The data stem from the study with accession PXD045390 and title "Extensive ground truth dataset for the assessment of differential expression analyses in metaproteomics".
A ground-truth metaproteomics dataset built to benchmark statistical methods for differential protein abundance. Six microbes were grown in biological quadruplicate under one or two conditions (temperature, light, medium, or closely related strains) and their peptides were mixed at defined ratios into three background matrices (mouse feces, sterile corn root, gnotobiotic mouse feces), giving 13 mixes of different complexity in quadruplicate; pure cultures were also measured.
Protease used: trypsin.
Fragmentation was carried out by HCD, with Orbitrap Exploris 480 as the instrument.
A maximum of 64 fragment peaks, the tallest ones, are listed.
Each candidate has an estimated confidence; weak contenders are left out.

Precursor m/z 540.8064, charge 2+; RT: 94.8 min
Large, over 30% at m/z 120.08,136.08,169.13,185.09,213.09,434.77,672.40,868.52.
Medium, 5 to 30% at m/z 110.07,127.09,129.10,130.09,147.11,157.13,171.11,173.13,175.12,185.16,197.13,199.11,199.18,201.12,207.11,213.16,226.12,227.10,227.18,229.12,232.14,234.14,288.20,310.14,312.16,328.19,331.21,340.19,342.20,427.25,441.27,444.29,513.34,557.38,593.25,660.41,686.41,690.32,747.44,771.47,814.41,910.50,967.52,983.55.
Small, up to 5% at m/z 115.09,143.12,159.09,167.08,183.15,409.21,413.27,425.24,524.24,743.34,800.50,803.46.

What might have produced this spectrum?
PDPVDIIVGR
How sure: 99%

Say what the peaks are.
169.13  int(PV-CO)
175.12  y1
185.09  a2
185.16  int(IV-CO)
197.13  int(PV)
199.18  int(II-CO)
201.12  int(DI-CO)
213.09  b2
213.16  int(IV)
227.18  int(II)
229.12  int(DI)
232.14  y2
310.14  b3
312.16  int(DPV)
328.19  int(VDI)
331.21  y3
342.20  int(DII)
409.21  b4
425.24  int(PVDI)
434.77  y8++
444.29  y4
524.24  b5
557.38  y5
672.40  y6
771.47  y7
868.52  y8
983.55  y9
Apparently also in the isolation window: LGYSFPLGVK/2 at m/z 540.81, with y1 147.11, b2 171.11, y5 513.34, y6 660.41, y7 747.44, y8 910.50, y9 967.52